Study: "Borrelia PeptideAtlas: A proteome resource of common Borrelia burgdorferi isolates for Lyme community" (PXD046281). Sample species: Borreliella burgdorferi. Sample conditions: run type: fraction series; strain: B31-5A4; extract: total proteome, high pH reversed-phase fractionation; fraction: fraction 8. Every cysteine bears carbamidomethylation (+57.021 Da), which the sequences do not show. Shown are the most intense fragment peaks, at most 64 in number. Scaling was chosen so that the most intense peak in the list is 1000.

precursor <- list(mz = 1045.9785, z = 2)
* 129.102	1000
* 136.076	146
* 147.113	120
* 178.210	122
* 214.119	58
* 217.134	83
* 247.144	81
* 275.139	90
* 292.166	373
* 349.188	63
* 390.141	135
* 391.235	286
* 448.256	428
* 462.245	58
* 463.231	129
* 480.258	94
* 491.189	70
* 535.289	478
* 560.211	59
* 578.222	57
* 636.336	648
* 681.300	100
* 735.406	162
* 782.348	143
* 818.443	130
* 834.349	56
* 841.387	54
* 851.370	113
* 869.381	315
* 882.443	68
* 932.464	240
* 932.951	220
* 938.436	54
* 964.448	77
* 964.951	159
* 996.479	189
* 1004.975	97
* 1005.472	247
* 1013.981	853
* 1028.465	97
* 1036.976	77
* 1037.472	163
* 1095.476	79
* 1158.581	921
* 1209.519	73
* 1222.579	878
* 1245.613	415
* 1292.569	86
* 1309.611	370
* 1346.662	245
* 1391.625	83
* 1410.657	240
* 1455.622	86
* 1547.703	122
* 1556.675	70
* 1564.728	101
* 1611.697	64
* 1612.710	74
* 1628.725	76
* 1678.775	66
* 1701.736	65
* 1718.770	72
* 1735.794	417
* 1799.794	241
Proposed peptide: unassigned